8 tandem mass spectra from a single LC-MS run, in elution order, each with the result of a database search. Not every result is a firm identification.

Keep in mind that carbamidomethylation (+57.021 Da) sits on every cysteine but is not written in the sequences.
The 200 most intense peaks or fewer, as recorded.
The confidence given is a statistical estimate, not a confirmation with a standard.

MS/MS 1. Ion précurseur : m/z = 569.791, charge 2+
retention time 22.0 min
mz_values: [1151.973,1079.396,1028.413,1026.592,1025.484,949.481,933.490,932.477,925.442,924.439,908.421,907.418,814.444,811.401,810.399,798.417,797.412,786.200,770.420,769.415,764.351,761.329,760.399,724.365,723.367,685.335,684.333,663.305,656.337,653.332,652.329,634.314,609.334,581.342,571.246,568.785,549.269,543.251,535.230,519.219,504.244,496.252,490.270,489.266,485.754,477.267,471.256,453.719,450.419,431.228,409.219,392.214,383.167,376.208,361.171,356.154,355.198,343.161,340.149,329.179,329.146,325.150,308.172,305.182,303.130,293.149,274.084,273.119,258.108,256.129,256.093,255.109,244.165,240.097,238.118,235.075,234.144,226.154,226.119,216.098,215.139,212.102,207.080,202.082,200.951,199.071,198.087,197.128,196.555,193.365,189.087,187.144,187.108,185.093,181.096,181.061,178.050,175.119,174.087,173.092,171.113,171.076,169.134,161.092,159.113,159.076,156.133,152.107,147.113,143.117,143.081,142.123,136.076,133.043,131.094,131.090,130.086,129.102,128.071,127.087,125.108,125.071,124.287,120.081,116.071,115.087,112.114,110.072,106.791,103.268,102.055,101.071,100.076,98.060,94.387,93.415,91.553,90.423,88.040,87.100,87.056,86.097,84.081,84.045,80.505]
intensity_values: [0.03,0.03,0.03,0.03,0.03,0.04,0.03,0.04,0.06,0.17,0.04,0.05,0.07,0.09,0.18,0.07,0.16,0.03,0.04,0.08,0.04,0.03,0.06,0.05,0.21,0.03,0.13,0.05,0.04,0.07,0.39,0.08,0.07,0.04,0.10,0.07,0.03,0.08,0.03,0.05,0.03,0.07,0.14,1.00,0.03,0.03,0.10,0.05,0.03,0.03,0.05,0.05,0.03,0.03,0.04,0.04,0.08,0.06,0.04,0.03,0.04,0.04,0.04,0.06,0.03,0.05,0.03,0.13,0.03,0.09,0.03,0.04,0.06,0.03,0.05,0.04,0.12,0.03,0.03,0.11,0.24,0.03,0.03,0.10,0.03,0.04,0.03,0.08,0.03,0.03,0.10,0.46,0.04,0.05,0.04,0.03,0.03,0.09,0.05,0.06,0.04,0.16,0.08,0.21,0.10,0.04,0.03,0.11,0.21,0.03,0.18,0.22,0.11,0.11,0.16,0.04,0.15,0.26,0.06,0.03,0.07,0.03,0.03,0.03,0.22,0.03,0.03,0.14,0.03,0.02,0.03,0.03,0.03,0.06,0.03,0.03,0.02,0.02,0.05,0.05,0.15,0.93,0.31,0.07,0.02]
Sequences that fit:
1) LTNSAYPSASK, 99%
Calculated monoisotopic mass: 1137.5666 Da; Intensity explained: 55%; Cleavages seen: 10 of 10; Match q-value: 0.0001
Assigned peaks:
  84.081 Imm-K-17
  86.097 Imm-L/I
  87.056 Imm-N
  87.100 Imm-L/I iso1
  129.102 y1-18
  130.086 y1-17
  131.090 y1-17 iso1
  136.076 Imm-Y
  147.113 y1
  159.076 int SA
  174.087 int NS-28
  185.093 int PS
  187.144 a2
  197.128 b2-18
  198.087 int TN-18
  202.082 int NS
  215.139 b2
  216.098 int TN
  234.144 y2
  238.118 int PSA-18
  255.109 int NSA-18
  256.129 int PSA
  273.119 int NSA
  303.130 int TNS
  305.182 y3
  329.179 b3
  343.161 int PSAS
  392.214 y4
  453.719 y9-18^2+
  471.256 y5-18
  489.266 y5
  490.270 y5 iso1
  504.244 y10-18^2+
  634.314 y6-18
  652.329 y6
  653.332 y6 iso1
  723.367 y7
  724.365 y7 iso1
  810.399 y8
  811.401 y8 iso1
  907.418 y9-17
  908.421 y9-17 iso1
  924.439 y9
  925.442 y9 iso1
  1025.484 y10

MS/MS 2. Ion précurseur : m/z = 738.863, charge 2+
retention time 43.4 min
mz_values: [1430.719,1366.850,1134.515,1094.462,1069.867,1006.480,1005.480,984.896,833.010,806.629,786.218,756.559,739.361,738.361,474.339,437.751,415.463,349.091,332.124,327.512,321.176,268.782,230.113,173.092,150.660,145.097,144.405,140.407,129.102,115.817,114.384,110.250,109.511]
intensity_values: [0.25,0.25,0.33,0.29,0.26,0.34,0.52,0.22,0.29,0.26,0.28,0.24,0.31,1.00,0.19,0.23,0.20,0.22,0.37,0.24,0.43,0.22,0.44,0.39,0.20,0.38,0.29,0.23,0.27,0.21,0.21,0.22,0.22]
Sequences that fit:
1) TAGLEGDEAAAAVSSK, 90%
Calculated monoisotopic mass: 1475.7104 Da; Intensity explained: 31%; Cleavages seen: 5 of 15; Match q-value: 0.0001
Assigned peaks:
  129.102 y1-18
  145.097 a2
  173.092 b2
  230.113 b3
  321.176 y3
  1005.480 y11
  1006.480 y11 iso1
  1134.515 y12

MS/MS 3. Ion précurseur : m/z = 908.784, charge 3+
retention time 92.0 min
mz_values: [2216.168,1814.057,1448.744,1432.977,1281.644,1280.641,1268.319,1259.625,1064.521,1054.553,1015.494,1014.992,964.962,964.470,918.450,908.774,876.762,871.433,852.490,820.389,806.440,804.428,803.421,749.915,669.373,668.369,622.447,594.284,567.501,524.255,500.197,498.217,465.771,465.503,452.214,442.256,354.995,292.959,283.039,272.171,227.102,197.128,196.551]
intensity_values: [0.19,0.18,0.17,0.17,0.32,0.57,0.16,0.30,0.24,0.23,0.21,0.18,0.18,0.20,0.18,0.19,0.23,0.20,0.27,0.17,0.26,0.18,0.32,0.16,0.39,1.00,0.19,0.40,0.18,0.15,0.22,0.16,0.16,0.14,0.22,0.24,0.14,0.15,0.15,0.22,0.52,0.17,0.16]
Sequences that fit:
1) VPGLDDVTGEPLVQRDDDTPETVTR, 90%
Calculated monoisotopic mass: 2723.3250 Da; Intensity explained: 20%; Cleavages seen: 7 of 24; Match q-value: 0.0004
Assigned peaks:
  197.128 b2
  803.421 y7
  804.428 y7 iso1
  871.433 y15^2+
  908.774 precursor^3+
  918.450 y8
  964.470 y17^2+
  1014.992 y18^2+
  1015.494 y18^2+ iso1
  1064.521 y19^2+

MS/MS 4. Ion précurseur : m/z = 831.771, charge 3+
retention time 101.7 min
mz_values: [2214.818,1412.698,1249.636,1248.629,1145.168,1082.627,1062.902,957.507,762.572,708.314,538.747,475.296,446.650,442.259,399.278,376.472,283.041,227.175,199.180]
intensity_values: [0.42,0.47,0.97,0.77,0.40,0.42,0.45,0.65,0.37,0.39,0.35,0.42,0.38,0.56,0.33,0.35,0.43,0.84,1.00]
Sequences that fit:
1) ILLDSQADLIYPGHGPVVQDAGSK, 60%
Assigned peaks:
  199.180 a2
  227.175 b2
  957.507 y10
  1082.627 b10
  1248.629 y13
  1249.636 y13 iso1

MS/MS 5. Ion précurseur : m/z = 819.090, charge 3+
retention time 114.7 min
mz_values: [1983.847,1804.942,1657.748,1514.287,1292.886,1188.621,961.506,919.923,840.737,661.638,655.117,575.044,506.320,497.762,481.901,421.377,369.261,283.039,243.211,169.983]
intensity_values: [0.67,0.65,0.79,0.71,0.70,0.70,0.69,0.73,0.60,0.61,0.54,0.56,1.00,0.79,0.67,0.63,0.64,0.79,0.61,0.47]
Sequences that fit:
1) VIRHPNYNSWNIDNDIMLIK, 90%
Calculated monoisotopic mass: 2454.2478 Da; Intensity explained: 34%; Cleavages seen: 6 of 19; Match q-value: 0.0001
Assigned peaks:
  369.261 b3
  497.762 b8^2+
  506.320 b4
  919.923 b15^2+
  961.506 y8
  1188.621 y10

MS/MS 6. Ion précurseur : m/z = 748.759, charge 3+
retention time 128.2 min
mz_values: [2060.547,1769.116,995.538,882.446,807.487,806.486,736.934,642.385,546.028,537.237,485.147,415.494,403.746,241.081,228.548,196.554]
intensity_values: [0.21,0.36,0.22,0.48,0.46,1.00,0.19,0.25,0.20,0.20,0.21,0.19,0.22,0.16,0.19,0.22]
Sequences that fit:
1) EAGVHAFLGIPFAKPPVGPALR, 60%
Assigned peaks:
  403.746 y8^2+
  806.486 y8
  807.487 y8 iso1
  882.446 b9
  995.538 b10

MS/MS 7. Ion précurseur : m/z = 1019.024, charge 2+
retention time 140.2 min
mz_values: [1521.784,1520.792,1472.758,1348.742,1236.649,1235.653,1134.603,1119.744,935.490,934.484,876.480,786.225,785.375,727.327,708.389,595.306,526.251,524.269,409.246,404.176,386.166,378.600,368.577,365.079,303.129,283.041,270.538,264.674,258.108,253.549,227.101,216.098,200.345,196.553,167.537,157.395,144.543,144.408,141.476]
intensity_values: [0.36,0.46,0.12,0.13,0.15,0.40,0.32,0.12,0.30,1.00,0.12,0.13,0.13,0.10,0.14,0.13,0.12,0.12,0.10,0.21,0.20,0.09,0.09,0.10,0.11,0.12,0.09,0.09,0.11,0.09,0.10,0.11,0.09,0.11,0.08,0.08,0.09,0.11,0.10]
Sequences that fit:
1) TSNTLGDITSIPELADYVK, 99%
Calculated monoisotopic mass: 2036.0314 Da; Intensity explained: 70%; Cleavages seen: 11 of 18; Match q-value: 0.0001
Assigned peaks:
  216.098 int NT
  227.101 int PE
  303.129 b3
  386.166 b4-18
  404.176 b4
  409.246 y3
  524.269 y4
  526.251 int PELAD
  595.306 y5
  708.389 y6
  785.375 b8-17
  934.484 y8
  935.490 y8 iso1
  1134.603 y10
  1235.653 y11
  1236.649 y11 iso1
  1348.742 y12
  1520.792 y14
  1521.784 y14 iso1

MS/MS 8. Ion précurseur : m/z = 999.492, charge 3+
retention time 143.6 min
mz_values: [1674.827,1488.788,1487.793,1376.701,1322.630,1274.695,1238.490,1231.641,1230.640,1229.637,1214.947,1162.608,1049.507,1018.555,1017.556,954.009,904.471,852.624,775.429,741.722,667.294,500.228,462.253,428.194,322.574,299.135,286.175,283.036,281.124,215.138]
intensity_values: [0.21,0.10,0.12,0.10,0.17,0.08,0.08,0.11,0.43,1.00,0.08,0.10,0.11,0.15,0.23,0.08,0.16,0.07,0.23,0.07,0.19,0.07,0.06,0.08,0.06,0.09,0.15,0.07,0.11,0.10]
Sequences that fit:
1) QGHTGWPVSVICPNSFPDIESVTEALR, 90%
Calculated monoisotopic mass: 2995.4498 Da; Intensity explained: 76%; Cleavages seen: 9 of 26; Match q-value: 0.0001
Assigned peaks:
  281.124 int PNS-18
  286.175 int VSV
  299.135 int PNS
  667.294 b6
  775.429 y7
  904.471 y8
  1017.556 y9
  1018.555 y9 iso1
  1049.507 b10
  1162.608 b11
  1229.637 y11
  1230.640 y11 iso1
  1231.641 y11 iso2
  1322.630 b12
  1376.701 y12
  1674.827 y15

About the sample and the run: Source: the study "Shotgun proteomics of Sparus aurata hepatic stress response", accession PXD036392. Organism(s): Sparus aurata. Sample conditions: material: liver; trial: net handling; time: 45 days. The peptides result from digestion with trypsin. Tandem mass spectra were obtained on Q Exactive.